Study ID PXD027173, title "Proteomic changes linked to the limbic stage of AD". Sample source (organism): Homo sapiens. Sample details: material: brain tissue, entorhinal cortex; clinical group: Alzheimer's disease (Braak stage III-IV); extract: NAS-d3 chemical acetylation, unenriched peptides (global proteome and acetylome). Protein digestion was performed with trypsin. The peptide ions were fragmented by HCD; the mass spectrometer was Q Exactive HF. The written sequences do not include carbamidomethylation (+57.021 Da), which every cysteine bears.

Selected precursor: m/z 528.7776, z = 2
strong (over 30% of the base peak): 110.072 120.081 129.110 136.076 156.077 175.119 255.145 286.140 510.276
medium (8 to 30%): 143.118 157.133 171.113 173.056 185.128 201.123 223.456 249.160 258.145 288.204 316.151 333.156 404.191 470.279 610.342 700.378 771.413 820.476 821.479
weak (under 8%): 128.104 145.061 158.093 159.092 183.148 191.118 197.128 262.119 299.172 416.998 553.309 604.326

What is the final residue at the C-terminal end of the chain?
Histidine, symbol H.

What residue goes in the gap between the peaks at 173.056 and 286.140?
That is a gap of 113.084, so it matches leucine or isoleucine (L/I) (residue mass 113.084).

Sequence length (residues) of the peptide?
The peptide is 10 residues long.

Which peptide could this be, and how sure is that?
DGLAFNAIVH, probability 99%

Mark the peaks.
120.081 immonium F, 156.077 y1, 110.072 immonium H, 255.145 y2, 286.140 b3, 333.156 int AFN, 404.191 int AFNA, 258.145 a3, 700.378 y6, 771.413 y7, 173.056 b2, 299.172 int NAI, 553.309 y5, 145.061 a2